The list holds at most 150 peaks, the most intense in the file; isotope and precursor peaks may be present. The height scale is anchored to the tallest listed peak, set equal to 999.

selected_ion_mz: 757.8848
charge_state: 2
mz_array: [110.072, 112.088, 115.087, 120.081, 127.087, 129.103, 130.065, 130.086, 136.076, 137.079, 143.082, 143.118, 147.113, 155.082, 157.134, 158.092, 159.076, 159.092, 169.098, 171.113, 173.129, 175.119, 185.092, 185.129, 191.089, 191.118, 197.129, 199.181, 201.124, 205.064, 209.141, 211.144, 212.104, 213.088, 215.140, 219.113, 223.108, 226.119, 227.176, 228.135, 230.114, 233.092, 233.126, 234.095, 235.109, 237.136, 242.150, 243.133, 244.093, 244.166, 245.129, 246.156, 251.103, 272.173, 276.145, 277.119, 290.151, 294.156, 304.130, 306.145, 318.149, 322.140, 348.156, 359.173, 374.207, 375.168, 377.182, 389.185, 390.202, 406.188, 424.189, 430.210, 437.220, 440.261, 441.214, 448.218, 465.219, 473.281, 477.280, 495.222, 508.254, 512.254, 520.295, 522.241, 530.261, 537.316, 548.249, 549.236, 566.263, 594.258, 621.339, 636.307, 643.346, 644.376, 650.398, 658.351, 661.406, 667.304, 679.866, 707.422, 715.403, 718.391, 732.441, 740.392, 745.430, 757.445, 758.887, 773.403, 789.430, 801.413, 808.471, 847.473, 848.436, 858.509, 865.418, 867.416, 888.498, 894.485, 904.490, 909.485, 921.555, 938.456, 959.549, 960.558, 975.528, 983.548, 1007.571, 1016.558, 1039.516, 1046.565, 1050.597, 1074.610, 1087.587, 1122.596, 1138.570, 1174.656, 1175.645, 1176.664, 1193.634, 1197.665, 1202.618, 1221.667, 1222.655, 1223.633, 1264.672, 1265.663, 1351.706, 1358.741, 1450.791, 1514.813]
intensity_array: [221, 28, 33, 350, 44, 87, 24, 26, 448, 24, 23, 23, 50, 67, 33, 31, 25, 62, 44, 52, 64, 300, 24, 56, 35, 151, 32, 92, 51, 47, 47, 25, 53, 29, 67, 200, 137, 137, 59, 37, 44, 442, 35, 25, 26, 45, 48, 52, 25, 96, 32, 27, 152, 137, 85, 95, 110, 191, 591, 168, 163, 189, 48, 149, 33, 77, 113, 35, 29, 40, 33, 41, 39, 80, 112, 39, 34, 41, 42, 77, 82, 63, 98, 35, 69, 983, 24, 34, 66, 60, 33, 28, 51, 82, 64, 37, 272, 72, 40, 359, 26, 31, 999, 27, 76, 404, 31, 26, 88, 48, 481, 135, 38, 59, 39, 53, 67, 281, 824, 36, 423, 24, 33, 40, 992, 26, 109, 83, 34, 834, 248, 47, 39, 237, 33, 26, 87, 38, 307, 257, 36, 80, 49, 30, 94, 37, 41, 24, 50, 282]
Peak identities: 175.119 -> y1 +R | 661.406 -> y5 | 732.441 -> y6 +A | 847.473 -> y7 +D | 904.490 -> y8 +G | 975.528 -> y9 +A | 1046.565 -> y10 +A | 1193.634 -> y11 +F | 1264.672 -> y12 +A | 1351.706 -> y13 +S | 251.103 -> b2 +YS | 322.140 -> b3 +A | 158.092 -> y1-NH3 | 644.376 -> y5-NH3 | 233.092 -> b2-H2O | 304.130 -> b3-H2O | 522.241 -> b5-H2O | 223.108 -> a2 | 115.087 -> internal AA-CO | 143.082 -> internal AA | 159.076 -> internal SA | 169.098 -> internal AP | 191.118 -> internal AF-CO | 199.181 -> internal LL-CO | 219.113 -> internal AF | 227.176 -> internal LL | 244.093 -> internal AGD | 290.151 -> internal AFA | 306.145 -> internal SAF | 374.207 -> internal PYL | 377.182 -> internal SAFA | 112.088 -> imm. R-NH3 | 120.081 -> imm. F | 136.076 -> imm. Y | 137.079 -> imm. Y 13C | 234.095 -> b2-H2O 13C
Leading candidate: YSAFAAGDAPYLLR, very strong
Modified residues: none | Elemental formula: C71H103N17O20 | Mass error: -1.0 ppm | Bond coverage: 10 of 13 | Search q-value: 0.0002 | Species: Streptomyces rimosus | Measured neutral mass: 1513.755 Da

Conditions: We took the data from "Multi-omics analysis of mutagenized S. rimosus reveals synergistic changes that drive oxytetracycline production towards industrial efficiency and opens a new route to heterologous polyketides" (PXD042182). Organism of origin: Streptomyces rimosus subsp. rimosus. Sample details: material: cells. Proteins were proteolysed with trypsin. The measurements were made on Q Exactive HF. Processing: isotope clusters collapsed and converted to charge 1; other peaks left as measured.